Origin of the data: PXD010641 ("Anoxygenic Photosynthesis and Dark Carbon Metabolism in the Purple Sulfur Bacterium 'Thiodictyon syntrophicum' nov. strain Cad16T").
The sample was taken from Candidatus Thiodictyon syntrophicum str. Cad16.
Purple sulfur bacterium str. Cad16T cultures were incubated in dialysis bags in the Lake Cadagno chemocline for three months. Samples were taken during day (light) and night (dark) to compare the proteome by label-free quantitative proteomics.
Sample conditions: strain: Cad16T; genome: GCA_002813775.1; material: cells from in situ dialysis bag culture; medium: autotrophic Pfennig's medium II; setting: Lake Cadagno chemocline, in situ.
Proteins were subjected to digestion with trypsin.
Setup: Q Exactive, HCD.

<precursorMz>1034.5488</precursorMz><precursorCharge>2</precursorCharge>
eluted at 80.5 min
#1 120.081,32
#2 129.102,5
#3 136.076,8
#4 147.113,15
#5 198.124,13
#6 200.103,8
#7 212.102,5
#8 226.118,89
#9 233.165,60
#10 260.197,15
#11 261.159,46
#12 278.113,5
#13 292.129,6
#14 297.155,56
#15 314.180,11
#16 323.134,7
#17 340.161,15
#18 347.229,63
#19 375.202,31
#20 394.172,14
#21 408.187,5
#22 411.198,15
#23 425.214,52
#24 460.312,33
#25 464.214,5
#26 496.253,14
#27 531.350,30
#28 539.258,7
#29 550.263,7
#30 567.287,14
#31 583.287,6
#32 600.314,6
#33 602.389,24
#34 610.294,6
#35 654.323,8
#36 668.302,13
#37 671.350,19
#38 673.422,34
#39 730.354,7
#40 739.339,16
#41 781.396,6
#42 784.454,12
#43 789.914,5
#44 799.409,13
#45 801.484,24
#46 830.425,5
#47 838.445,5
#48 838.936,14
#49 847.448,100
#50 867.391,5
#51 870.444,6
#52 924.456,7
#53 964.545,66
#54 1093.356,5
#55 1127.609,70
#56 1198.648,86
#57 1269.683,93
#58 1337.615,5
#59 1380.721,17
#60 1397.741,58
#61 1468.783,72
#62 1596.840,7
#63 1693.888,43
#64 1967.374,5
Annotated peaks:
m/z 120.081: immonium F
m/z 129.102: y1-H2O
m/z 136.076: immonium Y
m/z 147.113: y1
m/z 198.124: int(PQ-CO)
m/z 200.103: int(QA)
m/z 212.102: int(NP)
m/z 226.118: int(PQ)
m/z 233.165: a2
m/z 260.197: y2
m/z 261.159: b2
m/z 292.129: int(YQ)
m/z 297.155: int(PQA)
m/z 340.161: int(NPQ)
m/z 347.229: y3
m/z 375.202: b3
m/z 411.198: int(NPQA)
m/z 425.214: int(PQAQ)
m/z 460.312: y4
m/z 496.253: int(PQAQA)
m/z 531.350: y5
m/z 567.287: int(PQAQAA)
m/z 583.287: b5-NH3
m/z 600.314: b5
m/z 602.389: y6
m/z 654.323: b6-NH3
m/z 671.350: b6
m/z 673.422: y7
m/z 781.396: b7-H2O
m/z 784.454: y8-NH3
m/z 789.914: y15-H2O 2+
m/z 799.409: b7
m/z 801.484: y8
m/z 838.445: y16-H2O 2+
m/z 838.936: y16-NH3 2+
m/z 847.448: y16 2+
m/z 870.444: b8
m/z 924.456: b9-NH3
m/z 964.545: y9
m/z 1127.609: y10
m/z 1198.648: y11
m/z 1269.683: y12
m/z 1380.721: y13-NH3
m/z 1397.741: y13
m/z 1468.783: y14
m/z 1596.840: y15
m/z 1693.888: y16
Sequence: FLNPQAQAAYYQAAAISLK
ID confidence: 0.99
Other candidates: nothing close
Molecular formula: C96H146N24O27
Calculated monoisotopic mass: 2067.0789 Da
Mass error: +2.0 ppm
Backbone bonds with an ion: 17 of 18
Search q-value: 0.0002
Residues the ladder does not order: F1-L2